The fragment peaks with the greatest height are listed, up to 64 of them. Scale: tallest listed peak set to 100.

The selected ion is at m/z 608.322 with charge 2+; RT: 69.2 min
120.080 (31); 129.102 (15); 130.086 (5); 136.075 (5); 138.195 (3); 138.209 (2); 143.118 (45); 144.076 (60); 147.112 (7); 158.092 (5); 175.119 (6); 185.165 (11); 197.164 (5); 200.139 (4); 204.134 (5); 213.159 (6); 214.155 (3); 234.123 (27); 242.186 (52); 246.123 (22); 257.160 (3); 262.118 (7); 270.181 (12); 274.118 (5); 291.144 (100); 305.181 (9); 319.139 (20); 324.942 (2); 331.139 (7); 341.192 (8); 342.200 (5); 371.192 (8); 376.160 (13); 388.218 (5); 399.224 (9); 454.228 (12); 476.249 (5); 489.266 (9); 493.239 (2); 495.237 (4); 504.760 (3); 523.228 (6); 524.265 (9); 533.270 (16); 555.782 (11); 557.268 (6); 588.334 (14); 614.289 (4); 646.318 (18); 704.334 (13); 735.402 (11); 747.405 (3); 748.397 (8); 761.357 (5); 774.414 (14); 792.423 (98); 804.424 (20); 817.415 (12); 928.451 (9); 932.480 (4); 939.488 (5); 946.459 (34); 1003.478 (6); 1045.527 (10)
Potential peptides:
1) (cam)-LVELFSEHGK | moderate
Precursor neutral mass: 1214.629 Da
Labelled peaks: 120.080 (imm F) | 129.102 (y1-H2O+) | 130.086 (y1-NH3+) | 143.118 (a1+) | 147.112 (y1+) | 204.134 (y2+) | 242.186 (a2+) | 270.181 (b2+) | 341.192 (y3+) | 342.200 (internal VEL) | 399.224 (b3+) | 489.266 (internal VELF) | 557.268 (y5+) | 704.334 (y6+) | 817.415 (y7+) | 928.451 (y8-H2O+) | 946.459 (y8+) | 1045.527 (y9+)

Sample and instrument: Origin (species): Triticum aestivum. Proteins were proteolysed with trypsin. Data acquired on Orbitrap Fusion.